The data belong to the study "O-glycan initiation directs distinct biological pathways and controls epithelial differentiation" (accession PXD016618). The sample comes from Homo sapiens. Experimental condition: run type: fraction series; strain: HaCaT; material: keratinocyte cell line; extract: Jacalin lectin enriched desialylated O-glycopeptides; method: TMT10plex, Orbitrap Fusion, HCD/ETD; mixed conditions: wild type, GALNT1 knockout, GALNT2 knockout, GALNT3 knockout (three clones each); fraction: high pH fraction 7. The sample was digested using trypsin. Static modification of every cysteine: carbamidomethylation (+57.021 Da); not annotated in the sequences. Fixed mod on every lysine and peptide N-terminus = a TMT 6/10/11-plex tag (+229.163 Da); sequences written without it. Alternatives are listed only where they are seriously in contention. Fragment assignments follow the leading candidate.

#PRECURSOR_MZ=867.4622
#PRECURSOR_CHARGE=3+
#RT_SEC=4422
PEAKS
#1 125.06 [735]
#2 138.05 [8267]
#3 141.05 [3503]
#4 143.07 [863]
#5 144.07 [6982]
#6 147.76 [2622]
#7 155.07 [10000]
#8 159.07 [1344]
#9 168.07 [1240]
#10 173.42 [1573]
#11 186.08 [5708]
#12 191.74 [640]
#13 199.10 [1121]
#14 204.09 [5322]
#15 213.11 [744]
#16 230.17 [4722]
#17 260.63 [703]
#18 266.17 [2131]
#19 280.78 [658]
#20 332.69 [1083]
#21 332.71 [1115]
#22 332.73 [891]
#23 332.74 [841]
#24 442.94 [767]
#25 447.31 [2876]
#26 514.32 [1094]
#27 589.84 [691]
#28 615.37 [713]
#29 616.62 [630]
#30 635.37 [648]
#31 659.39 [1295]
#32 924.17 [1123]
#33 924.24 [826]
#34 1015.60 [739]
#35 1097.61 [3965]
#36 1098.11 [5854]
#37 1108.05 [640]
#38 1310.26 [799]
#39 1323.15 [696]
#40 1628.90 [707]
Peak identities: nothing assigned
Top candidate: not identified
Precursor neutral mass: 2599.365 Da